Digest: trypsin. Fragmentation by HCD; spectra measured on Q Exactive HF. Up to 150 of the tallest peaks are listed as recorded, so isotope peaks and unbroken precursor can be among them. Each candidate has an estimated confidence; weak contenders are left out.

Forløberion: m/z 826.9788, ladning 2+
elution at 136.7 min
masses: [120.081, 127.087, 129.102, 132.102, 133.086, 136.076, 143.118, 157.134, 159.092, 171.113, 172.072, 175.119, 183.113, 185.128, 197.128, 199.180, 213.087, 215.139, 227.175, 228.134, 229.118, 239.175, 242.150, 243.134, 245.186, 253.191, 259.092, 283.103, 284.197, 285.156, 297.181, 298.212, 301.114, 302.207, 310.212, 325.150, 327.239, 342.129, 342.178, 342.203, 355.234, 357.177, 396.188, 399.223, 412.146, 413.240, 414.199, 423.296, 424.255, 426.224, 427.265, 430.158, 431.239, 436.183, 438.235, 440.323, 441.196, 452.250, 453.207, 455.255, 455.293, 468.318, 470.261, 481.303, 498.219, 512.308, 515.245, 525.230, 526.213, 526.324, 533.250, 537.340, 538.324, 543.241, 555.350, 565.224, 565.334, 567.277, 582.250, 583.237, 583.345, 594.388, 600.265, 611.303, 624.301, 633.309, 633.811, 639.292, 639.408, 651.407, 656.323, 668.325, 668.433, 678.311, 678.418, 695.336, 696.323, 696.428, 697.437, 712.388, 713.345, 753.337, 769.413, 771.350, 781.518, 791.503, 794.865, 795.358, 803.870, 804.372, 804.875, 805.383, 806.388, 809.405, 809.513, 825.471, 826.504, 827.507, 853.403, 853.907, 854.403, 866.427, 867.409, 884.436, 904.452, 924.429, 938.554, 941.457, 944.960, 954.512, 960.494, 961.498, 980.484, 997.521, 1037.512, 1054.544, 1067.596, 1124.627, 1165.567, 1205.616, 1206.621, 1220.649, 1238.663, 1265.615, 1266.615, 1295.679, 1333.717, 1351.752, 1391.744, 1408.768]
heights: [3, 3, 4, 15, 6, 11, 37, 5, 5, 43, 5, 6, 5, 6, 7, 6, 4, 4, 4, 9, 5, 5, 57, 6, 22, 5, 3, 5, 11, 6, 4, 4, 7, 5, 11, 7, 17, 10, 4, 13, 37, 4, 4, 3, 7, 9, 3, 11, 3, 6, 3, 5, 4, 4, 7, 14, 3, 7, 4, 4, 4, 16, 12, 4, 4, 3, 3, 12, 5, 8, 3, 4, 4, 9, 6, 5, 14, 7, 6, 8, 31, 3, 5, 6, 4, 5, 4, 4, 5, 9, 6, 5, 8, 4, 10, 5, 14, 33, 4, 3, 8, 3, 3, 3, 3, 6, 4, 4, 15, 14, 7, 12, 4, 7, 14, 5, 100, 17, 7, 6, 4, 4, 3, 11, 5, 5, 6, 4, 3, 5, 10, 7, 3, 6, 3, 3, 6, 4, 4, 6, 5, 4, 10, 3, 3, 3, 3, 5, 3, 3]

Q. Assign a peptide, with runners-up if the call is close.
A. GLALLDLIEEGNLGLI
Reliability: 99%
Alternatives: nothing close

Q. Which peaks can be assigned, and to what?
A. b3 242.150 | b2 171.113 | b4 355.234 | a2 143.118 | b7 696.428 | b6 583.345 | y2 245.186 | a4 327.239 | b5 468.318 | y1 132.102 | a5 440.323 | b8 809.513 | b6-H2O 565.334 | int. LLD 342.203 | y3-H2O 284.197 | b7-H2O 678.418 | b12 1238.663 | int. ALLD 413.240 | int. NL 228.134 | a7 668.433 | int. EGN 301.114 | int. GNL 285.156 | int. LA 185.128 | a6 555.350 | int. IE 243.134 | b9 938.554 | b10 1067.596 | b8-H2O 791.503 | int. EEGN 430.158 | y3 302.207 | int. GN 172.072 | b13 1351.752 | int. LA-CO 157.134 | int. EGN-H2O 283.103 | int. LD 229.118 | y2-H2O 227.175 | int. IE-CO 215.139 | b11 1124.627 | int. GNLG 342.178 | int. LAL 298.212 | b12-H2O 1220.649 | b7 isotope 697.437 | int. EE 259.092 | int. EGNL 414.199 | y5-NH3 512.308 | a8 781.518 | b14-NH3 1391.744 | b14 1408.768

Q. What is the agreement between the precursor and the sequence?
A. That is an error of +2.1 ppm, since the calculated m/z is 826.9771.